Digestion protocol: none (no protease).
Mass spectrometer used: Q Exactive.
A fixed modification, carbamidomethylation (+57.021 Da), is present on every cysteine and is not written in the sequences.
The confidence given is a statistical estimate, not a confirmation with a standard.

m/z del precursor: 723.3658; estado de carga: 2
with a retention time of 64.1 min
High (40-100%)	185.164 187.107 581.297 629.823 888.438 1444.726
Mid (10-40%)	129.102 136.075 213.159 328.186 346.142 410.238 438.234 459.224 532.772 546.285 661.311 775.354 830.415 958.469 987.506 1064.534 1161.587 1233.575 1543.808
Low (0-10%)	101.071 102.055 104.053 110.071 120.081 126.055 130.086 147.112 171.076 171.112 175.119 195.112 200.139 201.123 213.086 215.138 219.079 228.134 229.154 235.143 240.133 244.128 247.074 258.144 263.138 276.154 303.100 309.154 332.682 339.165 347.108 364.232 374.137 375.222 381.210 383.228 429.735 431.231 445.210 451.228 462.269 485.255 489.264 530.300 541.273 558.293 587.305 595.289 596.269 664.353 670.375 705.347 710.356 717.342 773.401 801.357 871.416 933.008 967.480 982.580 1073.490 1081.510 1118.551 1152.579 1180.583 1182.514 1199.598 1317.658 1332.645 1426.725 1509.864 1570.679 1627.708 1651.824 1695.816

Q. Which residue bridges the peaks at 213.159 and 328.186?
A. The gap is 115.027, which matches aspartate (D), residue mass 115.027.

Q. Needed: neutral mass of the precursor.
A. Neutral mass: 1444.717 Da; formula: (m/z − 1.00728) × 2.

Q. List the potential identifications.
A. IVDMVLNDGNVEK
Chance of being right: 99%

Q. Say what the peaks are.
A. 147.112 y1, 276.154 y2, 375.222 y3, 489.264 y4, 546.285 y5, 661.311 y6, 775.354 y7, 888.438 y8, 987.506 y9, 1118.551 y10, 1233.575 y11, 1332.645 y12, 213.159 b2, 328.186 b3, 459.224 b4, 558.293 b5, 129.102 y1-H2O, 130.086 y1-NH3, 258.144 y2-H2O, 871.416 y8-NH3, 485.255 y9-H2O++, 185.164 a2, 431.231 a4, 530.300 a5, 346.142 internal VDM, 445.210 internal VDMV, 102.055 Imm-E, 104.053 Imm-M

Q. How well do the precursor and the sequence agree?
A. Since the calculated m/z is 723.3689, the error works out to -4.2 ppm.

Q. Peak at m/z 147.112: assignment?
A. Ion: y1. m/z: 147.112. Corresponds to the last residue (K), charge 1+.